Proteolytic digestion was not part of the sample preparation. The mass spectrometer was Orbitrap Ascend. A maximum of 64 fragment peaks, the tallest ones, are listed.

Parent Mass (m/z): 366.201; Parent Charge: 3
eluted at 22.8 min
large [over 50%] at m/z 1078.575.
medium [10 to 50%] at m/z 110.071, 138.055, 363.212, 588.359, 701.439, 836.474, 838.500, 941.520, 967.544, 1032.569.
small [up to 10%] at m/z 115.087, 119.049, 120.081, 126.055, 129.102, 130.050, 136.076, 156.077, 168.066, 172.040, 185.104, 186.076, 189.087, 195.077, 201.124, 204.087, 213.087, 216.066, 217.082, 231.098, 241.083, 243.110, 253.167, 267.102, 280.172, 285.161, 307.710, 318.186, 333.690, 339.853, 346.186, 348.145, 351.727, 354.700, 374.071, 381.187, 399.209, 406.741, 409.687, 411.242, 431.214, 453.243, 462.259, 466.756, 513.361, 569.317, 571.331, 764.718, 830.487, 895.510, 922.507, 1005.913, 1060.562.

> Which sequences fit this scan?
EEIRGLRSH, probability 99%

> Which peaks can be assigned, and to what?
110.071,immonium H
156.077,y1
231.098,a2
241.083,b2-18
243.110,y2
280.172,y7(3+)
285.161,y5(2+)
354.700,y6-17(2+)
363.212,y6(2+)
399.209,y3
411.242,y7-17(2+)
462.259,b8-18(2+)
569.317,y5
836.474,b7-18
838.500,y7
941.520,b8
967.544,y8